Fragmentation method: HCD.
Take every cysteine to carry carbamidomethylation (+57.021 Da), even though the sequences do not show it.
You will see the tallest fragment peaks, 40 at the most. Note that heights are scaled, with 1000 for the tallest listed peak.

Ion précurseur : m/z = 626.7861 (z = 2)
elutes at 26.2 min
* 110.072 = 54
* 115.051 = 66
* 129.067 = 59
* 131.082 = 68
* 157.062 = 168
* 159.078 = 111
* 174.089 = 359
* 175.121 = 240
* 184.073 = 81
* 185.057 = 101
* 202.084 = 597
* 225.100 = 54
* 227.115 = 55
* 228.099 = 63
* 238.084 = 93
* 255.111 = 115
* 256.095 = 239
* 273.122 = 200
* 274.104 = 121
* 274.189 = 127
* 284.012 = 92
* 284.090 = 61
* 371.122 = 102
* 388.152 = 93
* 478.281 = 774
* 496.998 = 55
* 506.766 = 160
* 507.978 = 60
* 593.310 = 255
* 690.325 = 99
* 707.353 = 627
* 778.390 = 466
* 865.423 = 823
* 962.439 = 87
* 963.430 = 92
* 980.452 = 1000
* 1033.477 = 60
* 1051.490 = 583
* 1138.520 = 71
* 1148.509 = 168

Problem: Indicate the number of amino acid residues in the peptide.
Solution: Residues: 12.

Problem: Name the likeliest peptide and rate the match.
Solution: NSADSANDGFVR
Match confidence: confident, 99%

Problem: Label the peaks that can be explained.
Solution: 131.082: internal SA-CO | 159.078: internal SA | 174.089: a2 | 175.121: y1 | 184.073: b2-H2O | 185.057: b2-NH3 | 202.084: b2 | 255.111: b3-H2O | 256.095: b3-NH3 | 273.122: b3 | 274.104: internal SAD | 274.189: y2 | 371.122: b4-NH3 | 388.152: b4 | 478.281: y4 | 593.310: y5 | 690.325: y6-NH3 | 707.353: y6 | 778.390: y7 | 865.423: y8 | 962.439: y9-H2O | 963.430: y9-NH3 | 980.452: y9 | 1033.477: y10-H2O | 1051.490: y10 | 1138.520: y11

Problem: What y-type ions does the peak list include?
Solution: y1, y2, y4, y5, y6, y7, y8, y9, y10 and y11.

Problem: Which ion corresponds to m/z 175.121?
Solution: At m/z 175.121 the ion is y1, which denotes the last residue (R), charge 1+.